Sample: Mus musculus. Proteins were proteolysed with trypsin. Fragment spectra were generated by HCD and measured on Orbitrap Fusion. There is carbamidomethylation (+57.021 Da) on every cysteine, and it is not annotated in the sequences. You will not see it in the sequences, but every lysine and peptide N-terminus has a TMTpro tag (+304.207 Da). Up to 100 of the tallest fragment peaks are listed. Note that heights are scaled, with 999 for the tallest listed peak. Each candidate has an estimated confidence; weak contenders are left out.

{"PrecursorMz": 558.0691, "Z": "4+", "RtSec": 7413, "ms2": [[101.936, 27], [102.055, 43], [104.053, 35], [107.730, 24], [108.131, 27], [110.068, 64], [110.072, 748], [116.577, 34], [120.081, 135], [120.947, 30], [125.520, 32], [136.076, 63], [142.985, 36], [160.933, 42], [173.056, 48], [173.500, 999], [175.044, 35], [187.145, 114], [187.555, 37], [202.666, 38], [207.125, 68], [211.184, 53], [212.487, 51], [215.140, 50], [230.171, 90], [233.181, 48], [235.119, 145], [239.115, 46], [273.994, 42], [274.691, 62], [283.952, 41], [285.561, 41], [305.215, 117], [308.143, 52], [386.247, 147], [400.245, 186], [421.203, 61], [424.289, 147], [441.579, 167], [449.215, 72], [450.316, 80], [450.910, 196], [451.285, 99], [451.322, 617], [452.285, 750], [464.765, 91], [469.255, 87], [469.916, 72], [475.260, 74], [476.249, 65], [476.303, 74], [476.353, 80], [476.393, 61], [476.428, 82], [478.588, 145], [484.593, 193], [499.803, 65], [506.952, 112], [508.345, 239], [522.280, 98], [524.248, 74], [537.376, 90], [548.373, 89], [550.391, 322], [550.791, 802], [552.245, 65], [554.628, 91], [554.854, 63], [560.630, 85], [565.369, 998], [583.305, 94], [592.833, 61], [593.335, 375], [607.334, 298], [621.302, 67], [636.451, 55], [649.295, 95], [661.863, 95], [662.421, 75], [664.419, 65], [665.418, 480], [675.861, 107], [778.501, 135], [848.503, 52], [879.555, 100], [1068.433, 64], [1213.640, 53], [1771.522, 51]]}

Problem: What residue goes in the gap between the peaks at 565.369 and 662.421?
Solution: The step is 97.052; proline (P) has residue mass 97.053 and matches it.

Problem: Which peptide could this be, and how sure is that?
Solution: FIPHEN(deam)GIHTIDVK (high)

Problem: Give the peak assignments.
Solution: 451.322 -> y1 | 550.391 -> y2 | 665.418 -> y3 | 778.501 -> y4 | 879.555 -> y5 | 593.335 -> y13^3 | 452.285 -> b1 | 565.369 -> b2 | 662.421 -> b3 | 400.245 -> b4^2 | 464.765 -> b5^2 | 522.280 -> b6^2 | 550.791 -> b7^2 | 607.334 -> b8^2 | 675.861 -> b9^2 | 450.910 -> b9^3 | 484.593 -> b10^3 | 560.630 -> b12^3 | 499.803 -> y6-18^2 | 424.289 -> a1 | 537.376 -> a2 | 173.056 -> internal N(deam)G | 187.145 -> internal TI-28 | 207.125 -> internal PH-28 | 215.140 -> internal TI | 235.119 -> internal PH | 239.115 -> internal HT | 649.295 -> internal PHEN(deam)GI | 102.055 -> Imm-E | 110.072 -> Imm-H | 120.081 -> Imm-F | 305.215 -> whole tag

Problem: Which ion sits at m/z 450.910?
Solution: The ion b9^3 gives the peak at m/z 450.910; it corresponds to the first 9 residues (FIPHENGIH), charge 3+.

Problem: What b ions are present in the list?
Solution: b1, b2, b3, b4, b5, b6, b7, b8, b9, b10 and b12.

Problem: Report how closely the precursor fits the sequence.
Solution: The deviation from the calculated m/z of 558.0685 is +1.0 ppm.